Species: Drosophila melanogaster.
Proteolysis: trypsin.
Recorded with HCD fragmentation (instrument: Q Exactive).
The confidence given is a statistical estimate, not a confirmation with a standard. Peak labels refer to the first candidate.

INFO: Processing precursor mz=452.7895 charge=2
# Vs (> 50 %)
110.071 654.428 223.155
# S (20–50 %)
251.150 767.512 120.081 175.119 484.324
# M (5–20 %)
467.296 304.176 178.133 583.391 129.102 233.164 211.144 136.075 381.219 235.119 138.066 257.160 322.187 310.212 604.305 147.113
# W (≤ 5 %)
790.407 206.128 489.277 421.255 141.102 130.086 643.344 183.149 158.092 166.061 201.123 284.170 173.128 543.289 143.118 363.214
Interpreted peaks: 110.071 H immonium; 158.092 y1-NH3+; 175.119 y1+; 183.149 internal-PL-CO; 211.144 internal-PL; 223.155 a2+; 251.150 b2+; 257.160 y2-NH3+; 304.176 b3-H2O+; 310.212 internal-VPL; 322.187 b3+; 421.255 b4+; 467.296 y4-NH3+; 484.324 y4+; 583.391 y5+; 654.428 y6+; 767.512 y7+
Candidate sequences:
* HLAVPLVR	almost certain, 99%
Modifications: none | Molecular formula: C42H73N13O9 | Theoretical neutral mass: 903.5654 Da | Explained intensity: 75% | Cleavages seen: 5 of 7 | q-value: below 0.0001 | From protein: Proteasome subunit beta type-4 (Prosbeta7, Q9VNA5) | Protein's organism: Drosophila melanogaster | Measured neutral mass: 903.564 Da | Order not fixed by the main ion series: P5-V7